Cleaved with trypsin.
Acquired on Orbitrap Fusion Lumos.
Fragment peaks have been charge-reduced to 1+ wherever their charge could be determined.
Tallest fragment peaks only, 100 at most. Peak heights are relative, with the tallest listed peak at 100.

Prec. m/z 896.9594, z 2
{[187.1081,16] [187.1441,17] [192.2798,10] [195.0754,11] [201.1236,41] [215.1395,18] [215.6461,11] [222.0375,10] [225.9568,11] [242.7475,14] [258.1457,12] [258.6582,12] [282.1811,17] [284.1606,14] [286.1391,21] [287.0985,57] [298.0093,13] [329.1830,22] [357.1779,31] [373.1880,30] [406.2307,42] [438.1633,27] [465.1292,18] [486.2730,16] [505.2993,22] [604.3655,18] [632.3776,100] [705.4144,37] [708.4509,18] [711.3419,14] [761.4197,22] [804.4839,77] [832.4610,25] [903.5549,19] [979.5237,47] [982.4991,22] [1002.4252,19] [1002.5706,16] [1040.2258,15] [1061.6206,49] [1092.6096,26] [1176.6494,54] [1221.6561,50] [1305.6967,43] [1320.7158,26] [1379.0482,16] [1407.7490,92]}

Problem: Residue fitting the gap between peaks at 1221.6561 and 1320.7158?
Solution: Gap of 99.0597 observed, consistent with residue mass 99.0684 for valine (V).

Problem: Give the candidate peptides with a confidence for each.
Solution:
* NGDVSVEIFAEPFQLK (prob. 0.99)

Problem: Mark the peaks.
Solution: 287.0985 b3, 373.1880 internal PFQ, 486.2730 internal PFQL, 632.3776 y5, 761.4197 y6, 832.4610 y7, 979.5237 y8, 1092.6096 y9, 1221.6561 y10, 1320.7158 y11, 1407.7490 y12

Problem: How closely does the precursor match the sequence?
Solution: Using the theoretical m/z of 896.9594, one obtains an error of 0.0 ppm.

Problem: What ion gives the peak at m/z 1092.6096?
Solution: The ion y9 gives the peak at m/z 1092.6096; it corresponds to the last 9 residues (IFAEPFQLK), charge 1+.